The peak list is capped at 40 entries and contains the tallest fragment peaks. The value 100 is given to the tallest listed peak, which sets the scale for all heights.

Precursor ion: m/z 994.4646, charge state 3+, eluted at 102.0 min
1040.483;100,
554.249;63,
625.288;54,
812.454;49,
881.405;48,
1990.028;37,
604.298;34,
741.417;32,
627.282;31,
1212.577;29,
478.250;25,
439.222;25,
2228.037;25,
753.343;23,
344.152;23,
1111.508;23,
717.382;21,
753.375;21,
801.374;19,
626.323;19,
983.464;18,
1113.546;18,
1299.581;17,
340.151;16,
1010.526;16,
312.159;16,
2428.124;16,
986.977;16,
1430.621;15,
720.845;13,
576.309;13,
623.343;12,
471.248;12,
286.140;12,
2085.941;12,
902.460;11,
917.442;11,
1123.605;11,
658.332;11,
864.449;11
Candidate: (-17.03)-QVEVDAQQC(+71.04)MLEILDTAGTEQFTAMR [very strong]
Chemical formula: C125H201N33O45S3 | Calculated mass: 2980.3616 Da | Mass error: +3.5 ppm | Cleavages seen: 14 of 25 | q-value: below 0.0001 | Observed mass: 2980.372 Da
Fragment matches:
internal VDA 286.140
a3 312.159
b3 340.151
b4 439.222
internal EILD 471.248
y4 478.250
b5 554.249
b6 625.288
y13++ 720.845
b7 753.343
y6 753.375
b8 881.405
y8 983.464
y9 1040.483
y10 1111.508
y11 1212.577
b11 1299.581
y21 2428.124

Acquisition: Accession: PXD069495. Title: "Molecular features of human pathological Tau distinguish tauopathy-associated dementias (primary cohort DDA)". The sample originates from Homo sapiens. Enzyme: trypsin. Instrument | timsTOF Pro.